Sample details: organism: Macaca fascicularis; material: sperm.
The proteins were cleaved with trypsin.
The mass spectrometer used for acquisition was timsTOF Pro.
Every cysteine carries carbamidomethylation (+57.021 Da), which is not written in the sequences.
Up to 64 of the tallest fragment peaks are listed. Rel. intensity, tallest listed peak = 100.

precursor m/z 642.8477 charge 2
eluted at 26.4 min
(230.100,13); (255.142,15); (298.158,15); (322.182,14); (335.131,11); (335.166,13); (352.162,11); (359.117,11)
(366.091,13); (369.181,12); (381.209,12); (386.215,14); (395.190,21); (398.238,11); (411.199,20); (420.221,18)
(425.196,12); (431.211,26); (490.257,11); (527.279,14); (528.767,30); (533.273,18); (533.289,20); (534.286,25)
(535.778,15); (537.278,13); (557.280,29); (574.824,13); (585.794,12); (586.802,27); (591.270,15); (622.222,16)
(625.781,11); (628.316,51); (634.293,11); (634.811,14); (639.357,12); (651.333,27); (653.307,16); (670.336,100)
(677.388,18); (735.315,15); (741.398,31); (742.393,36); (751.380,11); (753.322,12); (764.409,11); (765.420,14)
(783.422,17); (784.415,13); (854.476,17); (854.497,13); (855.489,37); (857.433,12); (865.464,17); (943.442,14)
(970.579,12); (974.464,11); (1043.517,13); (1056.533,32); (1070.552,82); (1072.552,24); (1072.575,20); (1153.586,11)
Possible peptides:
* LTSELIAHICK, 0.99
Theoretical neutral mass: 1283.6908 Da
Matched intensity: 26%
Cleavages seen: 6 of 10
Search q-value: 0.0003
Order taken from the database: L1-T2, S3-E4, I9-K11
Annotation: {"322.18": "int(IAH)", "420.22": "y3", "431.21": "b4", "535.78": "y9++", "557.28": "y4", "628.32": "y5", "639.36": "b6-H2O", "741.40": "y6", "854.48": "y7", "865.46": "b8", "1070.55": "y9", "1153.59": "y10-H2O"}